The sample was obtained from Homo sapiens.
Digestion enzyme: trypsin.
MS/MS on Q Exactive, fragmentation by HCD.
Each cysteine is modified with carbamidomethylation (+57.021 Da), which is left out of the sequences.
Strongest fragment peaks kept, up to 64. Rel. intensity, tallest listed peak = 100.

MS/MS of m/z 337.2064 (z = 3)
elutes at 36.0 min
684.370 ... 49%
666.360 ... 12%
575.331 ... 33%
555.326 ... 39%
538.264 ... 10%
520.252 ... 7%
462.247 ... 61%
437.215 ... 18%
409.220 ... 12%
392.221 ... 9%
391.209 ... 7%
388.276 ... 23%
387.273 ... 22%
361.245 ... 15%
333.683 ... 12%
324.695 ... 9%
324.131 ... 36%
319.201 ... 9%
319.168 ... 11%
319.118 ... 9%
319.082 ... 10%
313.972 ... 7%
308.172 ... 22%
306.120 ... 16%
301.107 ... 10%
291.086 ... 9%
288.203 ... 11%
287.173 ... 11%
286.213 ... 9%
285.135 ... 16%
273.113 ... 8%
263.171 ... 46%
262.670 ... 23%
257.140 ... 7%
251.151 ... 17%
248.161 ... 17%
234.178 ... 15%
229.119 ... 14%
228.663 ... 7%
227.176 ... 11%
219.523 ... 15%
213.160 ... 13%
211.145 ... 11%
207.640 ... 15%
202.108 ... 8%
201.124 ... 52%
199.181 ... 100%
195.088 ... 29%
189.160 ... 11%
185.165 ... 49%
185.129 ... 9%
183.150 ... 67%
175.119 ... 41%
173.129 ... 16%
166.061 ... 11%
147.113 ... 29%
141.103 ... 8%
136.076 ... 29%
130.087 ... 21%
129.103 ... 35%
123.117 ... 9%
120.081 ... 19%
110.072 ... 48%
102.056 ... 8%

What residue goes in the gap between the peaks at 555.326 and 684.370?
The distance between the peaks is 129.044, which fits the residue mass of glutamate (E), 129.043.

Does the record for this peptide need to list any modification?
Nope.

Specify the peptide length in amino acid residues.
Length: 9 residues.

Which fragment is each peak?
199.181 -> a2+; 684.370 -> y6+; 110.072 -> imm. H; 555.326 -> y5+; 324.131 -> EGH internal; 129.103 -> y1-H2O+; 147.113 -> y1+; 308.172 -> GHL internal; 130.087 -> y1-NH3+; 437.215 -> EGHL internal; 248.161 -> y2+; 306.120 -> EGH-H2O internal; 361.245 -> y3+; 333.683 -> y6-H2O++; 666.360 -> y6-H2O+; 409.220 -> GHLT internal; 227.176 -> b2+; 392.221 -> y7++; 102.056 -> imm. E

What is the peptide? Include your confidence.
LIVEGHLTK
Conf.: 99%

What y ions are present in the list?
y1, y2, y3, y5, y6 and y7.

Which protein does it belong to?
Sarcolemmal membrane-associated protein (SLMAP, Q14BN4), residues 419 to 427.